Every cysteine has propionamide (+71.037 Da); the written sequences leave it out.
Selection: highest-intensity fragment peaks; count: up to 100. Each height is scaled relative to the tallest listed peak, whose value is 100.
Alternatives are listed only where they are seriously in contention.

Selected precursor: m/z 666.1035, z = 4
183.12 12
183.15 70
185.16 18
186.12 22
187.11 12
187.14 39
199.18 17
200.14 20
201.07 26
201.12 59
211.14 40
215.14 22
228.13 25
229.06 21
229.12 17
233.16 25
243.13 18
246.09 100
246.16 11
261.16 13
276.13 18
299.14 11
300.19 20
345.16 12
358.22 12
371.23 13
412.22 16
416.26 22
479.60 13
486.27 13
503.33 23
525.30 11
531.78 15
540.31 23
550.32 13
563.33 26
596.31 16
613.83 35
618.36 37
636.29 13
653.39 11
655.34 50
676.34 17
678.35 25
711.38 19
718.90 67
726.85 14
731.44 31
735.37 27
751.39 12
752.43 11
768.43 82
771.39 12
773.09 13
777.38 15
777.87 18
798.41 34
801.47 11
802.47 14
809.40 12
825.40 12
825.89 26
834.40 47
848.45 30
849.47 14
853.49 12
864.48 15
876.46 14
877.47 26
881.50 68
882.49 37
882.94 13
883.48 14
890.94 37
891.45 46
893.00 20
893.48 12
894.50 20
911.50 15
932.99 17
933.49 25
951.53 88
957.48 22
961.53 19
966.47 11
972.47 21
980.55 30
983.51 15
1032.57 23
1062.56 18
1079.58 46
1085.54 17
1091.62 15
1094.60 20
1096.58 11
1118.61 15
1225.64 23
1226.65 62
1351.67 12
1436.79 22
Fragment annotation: 503.33: y4, 618.36: y5 +D, 731.44: y6 +I, 894.50: y7 +Y, 951.53: y8 +G, 1079.58: y9 +Q, 1226.65: y10 +F, 613.83: y10^2, 1436.79: y12 +PI, 718.90: y12^2, 479.60: y12^3, 773.09: y20^3, 246.09: b2 +MN, 345.16: b3 +V, 983.51: b9, 1096.58: b10 +L, 1225.64: b11 +E, 200.14: y3-17^2, 877.47: y7-17, 1062.56: y9-17, 531.78: y9-17^2, 229.06: b2-17, 966.47: b9-17, 957.48: b17-17^2, 486.27: internal-PIFQ
Candidate: MNVGTRPINLEPIFQGYIDSLKR - 90%
PTMs: none | Formula: C119H193N33O34S | Precursor error: -9.7 ppm | Share of listed intensity explained: 31% | Bond coverage: 12 of 22 | Protein match: Keratin, type II cytoskeletal 2 epidermal (KRT2, P35908) | Residues: 216-238 | Termini: one end was not made by the enzyme | Order taken from the database: M1-N2, G4-N9, P12-I13, S20-R23

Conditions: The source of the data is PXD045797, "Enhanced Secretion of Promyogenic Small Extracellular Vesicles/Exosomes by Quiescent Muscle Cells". Sampled organism(s): Mus musculus. Exosome pellets from ultracentrifugation, lysed, 50 µg run on SDS-PAGE, lanes cut into 10 slices, reduced, alkylated, in-gel trypsin digest, C18 tip desalting; nanoLC on PepMap C18 25 cm column, 60 min gradient, Orbitrap Exploris 240. Conditions of this sample: strain: C2C12A2 myoblast subclone; material: small extracellular vesicles (exosomes) from culture supernatant; extract: ultracentrifugation exosome pellet, SDS-PAGE in-gel trypsin digest. Protein cleavage by trypsin. Instrument: Orbitrap Exploris 240, HCD.